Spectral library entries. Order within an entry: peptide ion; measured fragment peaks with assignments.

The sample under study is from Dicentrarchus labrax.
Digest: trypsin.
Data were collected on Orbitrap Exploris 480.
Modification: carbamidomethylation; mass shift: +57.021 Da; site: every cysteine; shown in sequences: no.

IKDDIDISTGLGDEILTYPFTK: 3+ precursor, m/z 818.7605
129.102:0.212 <y1-H2O>, 136.076:0.066 <Imm-Y>, 143.118:0.051 <int GL-CO>, 147.113:0.062 <y1>, 171.113:0.041 <int GL>
173.055:0.072 <int GD>, 199.180:0.040, 201.123:0.059 <int IS>, 215.138:0.063 <int LT>, 216.098:0.062
217.134:0.046 <int PF-CO>, 228.099:0.045, 229.119:0.040 <int DI>, 230.150:0.039 <y2-H2O>, 242.186:0.048 <b2>
245.077:0.078 <int DE>, 245.128:0.066 <int PF>, 248.160:0.171 <y2>, 286.140:0.037 <int LGD>, 302.098:0.098 <int GDE>
343.162:0.046 <int GLGD>, 344.144:0.037 <int DDI>, 346.176:0.093 <int PFT>, 395.229:0.068 <y3>, 415.183:0.053 <int LGDE>
459.171:0.057 <int DDID>, 472.243:0.077 <b4>, 474.274:0.074 <y4-H2O>, 492.281:1.000 <y4>, 531.240:0.051
585.322:0.103 <b5>, 587.265:0.060, 637.332:0.056 <y5-H2O>, 655.344:0.380 <y5>, 660.284:0.050
672.341:0.056 <b13 2+>, 680.315:0.043, 682.335:0.040 <b6-H2O>, 700.351:0.226 <b6>, 736.861:0.062 <b14 2+>
756.392:0.573 <y6>, 773.364:0.042, 785.439:0.044 <a7>, 813.435:0.246 <b7>, 851.462:0.069 <y7-H2O>
869.476:0.760 <y7>, 882.465:0.047, 900.468:0.060 <b8>, 927.448:0.041, 945.445:0.040
982.559:0.228 <y8>, 1001.513:0.056 <b9>, 1040.530:0.051 <b10-H2O>, 1058.535:0.231 <b10>, 1111.602:0.084 <y9>
1115.557:0.049, 1171.618:0.102 <b11>, 1226.629:0.080 <y10>, 1283.650:0.245 <y11>, 1343.670:0.072 <b13>
1359.625:0.057, 1454.721:0.046, 1472.712:0.203 <b14>, 1585.792:0.046 <b15>
Probability correct: 0.99

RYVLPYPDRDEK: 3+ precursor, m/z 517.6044
120.081:0.039, 122.071:0.099, 129.102:0.337 <y1-H2O>, 130.086:0.123 <y1-NH3>, 136.076:0.097 <Imm-Y>
145.097:0.050, 147.113:0.181 <y1>, 150.066:0.054, 156.077:0.088, 173.092:0.037
175.119:0.063, 178.061:0.084, 187.144:0.214, 195.088:0.204, 209.140:0.052
215.139:0.046, 233.129:0.090, 253.094:0.396, 258.145:0.146 <y2-H2O>, 263.078:0.042
266.666:0.037 <b4 2+>, 276.156:0.107 <y2>, 281.088:0.139, 287.125:0.254, 292.104:0.075
310.115:0.862, 324.167:0.139, 334.151:0.109, 351.178:0.044, 352.162:0.307
369.188:0.898 <int PDR>, 374.146:0.058, 380.149:0.173, 380.687:0.038, 381.190:0.239
391.173:0.178, 391.242:0.059 <a3>, 402.152:0.343, 409.183:0.626, 419.242:0.269 <b3>
473.225:0.086, 483.210:0.079, 500.236:0.082, 501.221:0.243, 504.330:0.103 <a4>
532.325:1.000 <b4>, 547.284:0.046 <y4>, 602.331:0.083, 613.255:0.039 <int PDRDE>, 631.268:0.104
638.328:0.274 <b10 2+>, 662.310:0.047 <y5>, 669.347:0.109, 688.852:0.035 <y11-H2O 2+>, 689.354:0.038 <y11-H2O 2+ isotope>
692.330:0.039, 711.858:0.046, 741.355:0.078 <y6-H2O>, 742.344:0.056 <y6-NH3>, 759.364:0.792 <y6>
764.451:0.083 <a6>, 792.441:0.095 <b6>, 922.428:0.103 <y7>, 1019.482:0.104 <y8>
Probability correct: 0.99

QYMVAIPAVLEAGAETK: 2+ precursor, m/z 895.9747
120.081:0.288, 129.102:0.389 <y1-H2O>, 130.086:0.082 <y1-NH3>, 136.076:0.527 <Imm-Y>, 141.102:0.092
143.118:0.250, 147.113:0.141 <y1>, 169.097:0.110, 169.134:0.136, 171.113:0.156
175.119:0.232, 183.149:0.118, 189.069:0.179, 193.097:0.310, 197.129:0.110
201.124:0.095, 221.092:0.109, 247.108:0.093, 248.161:0.206 <y2>, 264.135:0.171 <a2>
268.165:0.086 <int PAV>, 286.140:0.329, 292.130:0.228 <b2>, 345.159:0.096, 357.712:0.091
406.142:0.121 <b3-NH3>, 423.170:0.214 <b3>, 430.251:0.112, 505.199:0.168, 575.262:0.102 <b5-H2O>
576.272:0.127, 593.275:0.118 <b5>, 705.344:0.078 <y7>, 714.421:0.185, 818.426:0.097 <y8>
882.507:0.790, 888.487:0.158, 975.510:0.193, 982.478:0.199, 982.980:0.293
1006.469:0.091, 1006.978:0.168, 1007.464:0.146, 1014.484:0.119, 1018.508:0.095
1045.577:0.097, 1054.491:0.078, 1071.022:0.105, 1082.040:0.148, 1082.530:0.260
1085.585:1.000 <y11>, 1104.556:0.201, 1114.535:0.154, 1115.021:0.104, 1132.601:0.118
1144.556:0.079, 1167.583:0.100, 1198.675:0.146 <y12>, 1199.609:0.117, 1267.618:0.218
1269.692:0.260, 1368.778:0.088 <y14>, 1404.672:0.126, 1499.815:0.085 <y15>
Probability correct: 0.98

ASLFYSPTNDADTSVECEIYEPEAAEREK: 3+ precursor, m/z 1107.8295
120.081:0.156 <Imm-F>, 126.055:0.122, 136.076:0.124 <Imm-Y>, 138.055:0.635, 144.066:0.037
167.035:0.049, 168.065:0.275, 175.119:0.039, 179.034:0.062, 186.076:0.137
197.044:0.041, 204.086:0.385, 233.166:0.047 <int LF-CO>, 254.150:0.427 <b3-H2O>, 261.158:0.042 <int LF>
272.160:0.146 <b3>, 274.092:0.203, 283.145:0.054 <int FY-CO>, 292.102:0.063, 311.138:0.054 <int FY>
316.102:0.063, 348.193:0.038 <int SLF>, 366.139:0.158, 391.234:0.095 <a4>, 419.227:0.098 <b4>
428.181:0.047 <int PTND>, 465.237:0.045 <y8 2+>, 537.275:0.037, 554.298:0.049, 614.238:0.073 <int PTNDAD>
632.335:0.047 <y5>, 644.278:0.093, 701.272:0.038, 703.374:0.074 <y6>, 885.384:0.060
929.467:0.418 <y8>, 1020.474:0.044 <y17 2+>, 1020.959:0.043, 1058.506:0.128 <y9>, 1080.568:0.065
1091.519:0.089, 1109.532:1.000, 1113.505:0.044 <y19 2+>, 1221.576:0.162 <y10>, 1228.037:0.039 <y21 2+>
1228.550:0.064, 1278.541:0.049 <y22 2+>, 1279.011:0.043, 1279.563:0.051, 1318.581:0.088 <y23-NH3 2+>
1319.105:0.057, 1319.531:0.066, 1327.090:0.348 <y23 2+>, 1334.661:0.053 <y11>, 1362.094:0.058 <y24-NH3 2+>
1370.606:0.208 <y24 2+>, 1452.135:0.113 <y25 2+>, 1464.710:0.039, 1525.675:0.037 <y26 2+>, 1623.731:0.066 <y13>
1642.770:0.040, 1752.782:0.074 <y14>, 2039.896:0.045 <y17>, 2040.926:0.047
Probability correct: 0.99